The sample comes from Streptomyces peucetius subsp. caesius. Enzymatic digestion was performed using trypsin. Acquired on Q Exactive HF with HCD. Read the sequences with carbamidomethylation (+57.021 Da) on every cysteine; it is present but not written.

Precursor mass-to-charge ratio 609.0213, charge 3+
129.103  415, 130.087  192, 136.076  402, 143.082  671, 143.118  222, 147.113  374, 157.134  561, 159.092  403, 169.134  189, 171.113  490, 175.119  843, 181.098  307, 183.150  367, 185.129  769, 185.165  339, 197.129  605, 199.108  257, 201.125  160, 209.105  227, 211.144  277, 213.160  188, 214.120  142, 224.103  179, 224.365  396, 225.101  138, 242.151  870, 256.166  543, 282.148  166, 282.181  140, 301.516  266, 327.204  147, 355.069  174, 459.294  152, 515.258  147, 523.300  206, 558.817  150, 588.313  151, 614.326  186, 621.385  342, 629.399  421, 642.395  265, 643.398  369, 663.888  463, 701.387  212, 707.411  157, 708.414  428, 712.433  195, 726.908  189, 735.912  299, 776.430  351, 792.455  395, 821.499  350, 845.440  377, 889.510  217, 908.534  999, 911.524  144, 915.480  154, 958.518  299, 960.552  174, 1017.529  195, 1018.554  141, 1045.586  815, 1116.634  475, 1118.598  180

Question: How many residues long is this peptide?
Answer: The peptide has 18 residues.

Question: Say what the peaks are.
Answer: y1 +R = 175.119, y5 = 621.385, y6 +S = 708.414, y7 +L = 821.499, y8 +S = 908.534, y9 +H = 1045.586, y9^2+ = 523.300, y10 +A = 1116.634, y10^2+ = 558.817, y12^2+ +PI = 663.888, y13^2+ +S = 707.411, y14^2+ +G = 735.912, y15^2+ +L = 792.455, b2 +AA = 143.082, b3 +V = 242.151, y14-H2O^2+ = 726.908, int PIA = 282.181

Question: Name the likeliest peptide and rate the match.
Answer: AAVLGSPIAHSLSPVLHR
ID confidence: 99%

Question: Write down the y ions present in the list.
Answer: y1, y5, y6, y7, y8, y9, y10, y12, y13, y14 and y15.

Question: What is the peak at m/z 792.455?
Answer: The ion at m/z 792.455 is y15^2+, corresponding to the last 15 residues (LGSPIAHSLSPVLHR), charge 2+.